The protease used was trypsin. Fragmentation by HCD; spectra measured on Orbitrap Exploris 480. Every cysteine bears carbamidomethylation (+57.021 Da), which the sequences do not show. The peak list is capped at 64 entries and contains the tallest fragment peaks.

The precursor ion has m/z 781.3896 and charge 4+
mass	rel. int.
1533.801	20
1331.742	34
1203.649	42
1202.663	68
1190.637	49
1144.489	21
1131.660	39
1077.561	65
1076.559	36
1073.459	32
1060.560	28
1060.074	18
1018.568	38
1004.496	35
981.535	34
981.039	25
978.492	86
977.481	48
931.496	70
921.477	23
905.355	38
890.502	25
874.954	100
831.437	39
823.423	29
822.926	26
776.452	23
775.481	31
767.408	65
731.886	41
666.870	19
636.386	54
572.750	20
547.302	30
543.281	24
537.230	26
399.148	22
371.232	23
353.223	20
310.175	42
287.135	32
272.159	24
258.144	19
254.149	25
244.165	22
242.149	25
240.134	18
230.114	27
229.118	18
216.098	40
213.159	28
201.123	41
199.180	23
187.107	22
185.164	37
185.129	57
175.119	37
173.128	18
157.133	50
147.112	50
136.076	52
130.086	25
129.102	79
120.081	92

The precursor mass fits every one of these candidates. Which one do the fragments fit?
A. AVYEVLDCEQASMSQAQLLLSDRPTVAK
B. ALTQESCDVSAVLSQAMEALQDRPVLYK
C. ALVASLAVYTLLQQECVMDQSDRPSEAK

Result: B, ALTQESCDVSAVLSQAMEALQDRPVLYK. Matching the b and y ions to the spectrum gives 1 for A, 18 for B and 2 for C.

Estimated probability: 99%
Marked peaks:
| m/z | ion |
|---|---|
| 874.95 | y15^2 |
| 129.10 | y1-H2O |
| 931.50 | y16^2 |
| 767.41 | y13^2 |
| 185.13 | b2 |
| 136.08 | imm. Y |
| 157.13 | a2 |
| 147.11 | y1 |
| 310.18 | y2 |
| 201.12 | internal-LS |
| 731.89 | y12^2 |
| 216.10 | internal-SQ |
| 831.44 | y14^2 |
| 1131.66 | y9 |
| 1018.57 | y8 |
| 905.36 | b8 |
| 185.16 | internal-VL-CO |
| 981.54 | y17^2 isotope |
| 1331.74 | y11 |
| 287.14 | internal-SQA |
| 1073.46 | b10-H2O |
| 775.48 | y6 |
| 823.42 | y14-NH3^2 isotope |
| 213.16 | internal-VL |
| 230.11 | internal-TQ |
| 822.93 | y14-NH3^2 |
| 242.15 | internal-LQ |
| 890.50 | y7 |
| 130.09 | y1-NH3 |
| 981.04 | y17^2 |
| 543.28 | b5 |
| 187.11 | internal-VS |
| 1144.49 | b11-H2O |
| 1533.80 | y13 |
| 258.14 | internal-VSA |
| 1060.07 | y19^2 |
| 240.13 | internal-VSA-H2O |
| 173.13 | internal-LS-CO |